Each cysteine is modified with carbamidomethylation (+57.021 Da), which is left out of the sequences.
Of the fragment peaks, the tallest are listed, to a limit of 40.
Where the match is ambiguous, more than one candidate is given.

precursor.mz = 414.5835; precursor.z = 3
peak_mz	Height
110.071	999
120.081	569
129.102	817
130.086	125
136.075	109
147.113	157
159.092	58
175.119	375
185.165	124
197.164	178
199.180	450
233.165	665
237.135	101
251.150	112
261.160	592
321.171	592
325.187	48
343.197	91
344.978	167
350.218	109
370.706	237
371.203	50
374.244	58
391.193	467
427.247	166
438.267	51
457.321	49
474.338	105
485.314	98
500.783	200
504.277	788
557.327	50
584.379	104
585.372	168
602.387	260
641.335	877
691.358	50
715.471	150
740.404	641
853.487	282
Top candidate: KLFIVHLSER
Match probability: 0.99
PTMs: none; Molecular formula: C58H96N16O14; Calculated mass: 1240.7292 Da; Cleavages seen: 8 of 9; Observed mass: 1240.729 Da; Stretches of unproven order: S8-E9
What each peak is:
- 110.071: H immonium
- 120.081: F immonium
- 175.119: y1
- 233.165: int(LF-28)
- 237.135: int(VH)
- 251.150: int(HL)
- 261.160: int(LF)
- 321.171: y5(2+)
- 350.218: int(IVH)
- 370.706: y6(2+)
- 374.244: int(LFI)
- 391.193: y3
- 427.247: y7(2+)
- 485.314: b4-17
- 500.783: y8(2+)
- 504.277: y4
- 557.327: y9(2+)
- 584.379: b5-17
- 641.335: y5
- 740.404: y6
- 853.487: y7

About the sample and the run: The sample was digested using trypsin. What were the spectra measured on? Q Exactive.